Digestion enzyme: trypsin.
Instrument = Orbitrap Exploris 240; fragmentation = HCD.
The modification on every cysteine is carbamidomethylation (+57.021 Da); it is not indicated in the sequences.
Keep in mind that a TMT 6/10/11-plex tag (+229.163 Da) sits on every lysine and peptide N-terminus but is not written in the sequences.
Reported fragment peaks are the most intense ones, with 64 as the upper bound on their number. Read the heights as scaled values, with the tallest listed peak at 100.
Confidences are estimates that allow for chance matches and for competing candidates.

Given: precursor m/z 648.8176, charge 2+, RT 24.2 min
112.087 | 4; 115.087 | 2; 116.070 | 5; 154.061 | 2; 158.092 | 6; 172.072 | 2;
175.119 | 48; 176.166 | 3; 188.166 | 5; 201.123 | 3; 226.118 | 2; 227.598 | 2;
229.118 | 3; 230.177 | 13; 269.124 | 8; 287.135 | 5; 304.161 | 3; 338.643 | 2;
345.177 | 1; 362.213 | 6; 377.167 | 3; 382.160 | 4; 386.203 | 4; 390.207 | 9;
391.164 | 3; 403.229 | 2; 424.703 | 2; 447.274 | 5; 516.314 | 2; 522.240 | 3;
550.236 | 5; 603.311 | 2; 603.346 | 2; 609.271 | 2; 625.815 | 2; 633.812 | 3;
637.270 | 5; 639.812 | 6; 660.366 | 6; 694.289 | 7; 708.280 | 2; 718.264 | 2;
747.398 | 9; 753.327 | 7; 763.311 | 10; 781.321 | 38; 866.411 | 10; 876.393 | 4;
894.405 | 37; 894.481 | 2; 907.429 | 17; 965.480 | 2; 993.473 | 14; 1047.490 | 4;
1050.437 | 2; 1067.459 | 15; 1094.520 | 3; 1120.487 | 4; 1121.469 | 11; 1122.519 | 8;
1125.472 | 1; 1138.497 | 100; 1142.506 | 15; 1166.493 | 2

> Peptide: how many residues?
Length: 9 residues.

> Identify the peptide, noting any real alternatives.
CCSGSLVER 0.99

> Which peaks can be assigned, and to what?
y(1)+	175.119
b(5)+	781.321
b(6)+	894.405
y(8)+	907.429
b(7)+	993.473
a(6)+	866.411
b(5)-H2O+	763.311
b(1)+	390.207
y(7)+	747.398
b(8)+	1122.519
a(5)+	753.327
b(4)+	694.289
y(1)-NH3+	158.092
a(1)+	362.213
y(6)+	660.366
parent-H2O++	639.812
y(2)-NH3+	287.135
b(2)+	550.236
b(3)+	637.270
imm. R-NH3	112.087
b(6)-H2O+	876.393
y(3)-NH3+	386.203
a(2)+	522.240
a(8)+	1094.520
y(2)+	304.161
VE internal	229.118
SL internal	201.123
a(7)+	965.480
y(3)+	403.229
y(5)+	603.346
y(4)+	516.314
a(3)+	609.271
SGSL internal	345.177

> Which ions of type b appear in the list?
b1, b2, b3, b4, b5, b6, b7 and b8.

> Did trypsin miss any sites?
No site was missed.

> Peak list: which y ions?
y1, y2, y3, y4, y5, y6, y7 and y8.